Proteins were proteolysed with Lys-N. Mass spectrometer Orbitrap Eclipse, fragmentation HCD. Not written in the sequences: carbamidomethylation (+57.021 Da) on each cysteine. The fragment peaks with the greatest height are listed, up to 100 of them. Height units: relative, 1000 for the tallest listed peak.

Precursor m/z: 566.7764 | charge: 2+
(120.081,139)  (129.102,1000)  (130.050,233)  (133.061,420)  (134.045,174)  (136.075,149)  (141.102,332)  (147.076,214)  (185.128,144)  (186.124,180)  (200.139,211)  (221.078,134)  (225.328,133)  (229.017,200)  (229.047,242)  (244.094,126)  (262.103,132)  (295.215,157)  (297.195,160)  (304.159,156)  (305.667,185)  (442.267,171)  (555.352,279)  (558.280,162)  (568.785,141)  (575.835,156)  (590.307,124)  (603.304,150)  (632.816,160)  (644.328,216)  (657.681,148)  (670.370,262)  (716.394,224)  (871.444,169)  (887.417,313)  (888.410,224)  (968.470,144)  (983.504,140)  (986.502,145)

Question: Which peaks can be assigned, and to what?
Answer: y2 = 262.103, b2 = 200.139, b4 = 442.267, b5 = 555.352, b6 = 670.370, b8 = 871.444, y1-H2O = 130.050, y2-H2O = 244.094, b3-H2O = 295.215, b9-NH3 = 968.470

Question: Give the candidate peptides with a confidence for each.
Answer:
* KALELDSNNE, 99%

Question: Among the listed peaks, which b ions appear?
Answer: b2, b4, b5, b6 and b8.

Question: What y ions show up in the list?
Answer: y2.

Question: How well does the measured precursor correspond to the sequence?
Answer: The calculated value is m/z 566.7777, and the resulting error is -2.2 ppm.